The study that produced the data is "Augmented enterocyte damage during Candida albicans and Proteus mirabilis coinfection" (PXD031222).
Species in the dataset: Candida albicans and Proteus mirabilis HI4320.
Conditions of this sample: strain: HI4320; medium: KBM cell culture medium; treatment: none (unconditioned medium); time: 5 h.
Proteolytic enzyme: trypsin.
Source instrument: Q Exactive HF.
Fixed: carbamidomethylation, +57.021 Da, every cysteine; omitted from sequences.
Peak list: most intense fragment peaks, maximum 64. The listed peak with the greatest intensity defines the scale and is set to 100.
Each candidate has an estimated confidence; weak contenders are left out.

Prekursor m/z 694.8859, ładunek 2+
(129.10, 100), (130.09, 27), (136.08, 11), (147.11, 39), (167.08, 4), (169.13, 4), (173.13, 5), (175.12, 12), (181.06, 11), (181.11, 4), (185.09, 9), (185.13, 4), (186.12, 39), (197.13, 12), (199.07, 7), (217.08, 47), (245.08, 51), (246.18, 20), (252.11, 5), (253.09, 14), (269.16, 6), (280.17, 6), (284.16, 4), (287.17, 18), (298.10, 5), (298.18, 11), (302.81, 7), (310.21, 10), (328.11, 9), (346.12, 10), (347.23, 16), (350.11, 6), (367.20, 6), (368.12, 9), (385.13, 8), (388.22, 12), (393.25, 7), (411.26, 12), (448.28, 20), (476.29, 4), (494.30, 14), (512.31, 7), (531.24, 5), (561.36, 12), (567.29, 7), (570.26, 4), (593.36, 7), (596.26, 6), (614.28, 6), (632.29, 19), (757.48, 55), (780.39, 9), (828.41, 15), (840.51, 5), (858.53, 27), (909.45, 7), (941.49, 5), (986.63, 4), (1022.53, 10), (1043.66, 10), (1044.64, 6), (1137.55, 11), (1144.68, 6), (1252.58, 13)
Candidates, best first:
1. DETGKTPVLTTVK, probability 0.99
Modifications: none | Calculated mass: 1387.7559 Da | Precursor error: +1.0 ppm | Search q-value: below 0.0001 | Species: Proteus mirabilis | Measured neutral mass: 1387.757 Da | Order not shown by the fragments: D1-E2, P7-V8
Fragment ions:
y1-H2O	129.10
y7	757.48
b2	245.08
a2	217.08
y1	147.11
int(GK)	186.12
y1-NH3	130.09
y8	858.53
y4	448.28
y2	246.18
b6	632.29
int(TGK)	287.17
y3	347.23
b8	828.41
y5	561.36
int(PV)	197.13
int(TGKT)	388.22
int(TPVL)	411.26
int(TPV)	298.18
b3	346.12
int(PVL)	310.21
b3-H2O	328.11
b4-H2O	385.13
int(PVLTT)	512.31
b6-H2O	614.28
int(TGK-H2O)	269.16
int(TPV-H2O)	280.17
b9	941.49
y8-H2O	840.51
b5	531.24
int(PV-CO)	169.13
y9	986.63